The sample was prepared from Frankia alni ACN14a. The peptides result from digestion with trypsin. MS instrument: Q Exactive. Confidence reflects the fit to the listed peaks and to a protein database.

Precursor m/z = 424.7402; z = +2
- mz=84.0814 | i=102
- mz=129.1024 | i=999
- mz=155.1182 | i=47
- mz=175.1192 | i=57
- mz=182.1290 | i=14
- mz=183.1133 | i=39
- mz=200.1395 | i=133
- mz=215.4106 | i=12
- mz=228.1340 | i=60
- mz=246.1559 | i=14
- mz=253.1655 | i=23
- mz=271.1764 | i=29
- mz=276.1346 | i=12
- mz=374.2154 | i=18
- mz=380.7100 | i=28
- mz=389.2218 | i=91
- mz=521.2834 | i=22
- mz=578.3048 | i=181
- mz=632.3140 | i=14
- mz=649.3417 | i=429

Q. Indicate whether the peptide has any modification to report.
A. None to report.

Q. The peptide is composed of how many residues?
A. 8 residues in total.

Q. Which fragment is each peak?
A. 175.12 is y1+ +R, 246.16 is y2+ +A, 374.22 is y3+ +Q, 521.28 is y4+ +F, 578.30 is y5+ +G, 649.34 is y6+ +A, 389.22 is y7++ +K, 200.14 is b2+ +AK, 271.18 is b3+ +A, 632.31 is y6-NH3+, 380.71 is y7-NH3++, 182.13 is b2-H2O+, 183.11 is b2-NH3+, 253.17 is b3-H2O+, 276.13 is internal-FQ, 84.08 is imm K-NH3

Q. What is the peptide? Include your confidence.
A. AKAGFQAR, firm

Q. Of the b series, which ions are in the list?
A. b2 and b3.

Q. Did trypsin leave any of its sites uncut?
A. Total missed: 1 (after K2).

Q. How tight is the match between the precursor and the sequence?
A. Against the calculated m/z of 424.7405, the error is -0.7 ppm.

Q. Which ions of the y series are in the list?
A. y1, y2, y3, y4, y5, y6 and y7.